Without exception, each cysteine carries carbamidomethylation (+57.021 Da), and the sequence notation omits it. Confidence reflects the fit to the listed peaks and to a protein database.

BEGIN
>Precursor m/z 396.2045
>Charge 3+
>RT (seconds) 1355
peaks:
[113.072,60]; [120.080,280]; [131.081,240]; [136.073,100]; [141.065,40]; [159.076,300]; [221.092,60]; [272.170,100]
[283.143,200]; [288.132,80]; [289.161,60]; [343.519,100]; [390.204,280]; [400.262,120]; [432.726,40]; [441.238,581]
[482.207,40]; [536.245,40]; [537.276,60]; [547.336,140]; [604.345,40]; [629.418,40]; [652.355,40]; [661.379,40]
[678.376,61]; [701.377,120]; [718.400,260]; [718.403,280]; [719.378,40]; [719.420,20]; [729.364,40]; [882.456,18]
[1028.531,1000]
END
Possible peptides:
1. GTFYGNFKPR (prob. 99%)
PTMs: none | Theoretical neutral mass: 1185.5931 Da | Mass error: -1.2 ppm | Share of listed intensity explained: 78% | Stretches of unproven order: G1-T2, P9-R10
Annotated peaks: 120.080 is imm F, 131.081 is a2, 136.073 is imm Y, 141.065 is b2-H2O, 159.076 is b2, 221.092 is internal YG, 272.170 is y2, 288.132 is b3-H2O, 390.204 is parent-H2O+++, 400.262 is y3, 432.726 is y7-NH3++, 441.238 is y7++, 482.207 is internal FYGN, 547.336 is y4, 661.379 is y5, 701.377 is y6-NH3, 718.400 is y6, 1028.531 is y8

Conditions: Species: Cicer arietinum. Sample conditions: material: seed; extract: TiO2 phosphopeptide enrichment. The protease used was trypsin. The measurements were made on TripleTOF 6600.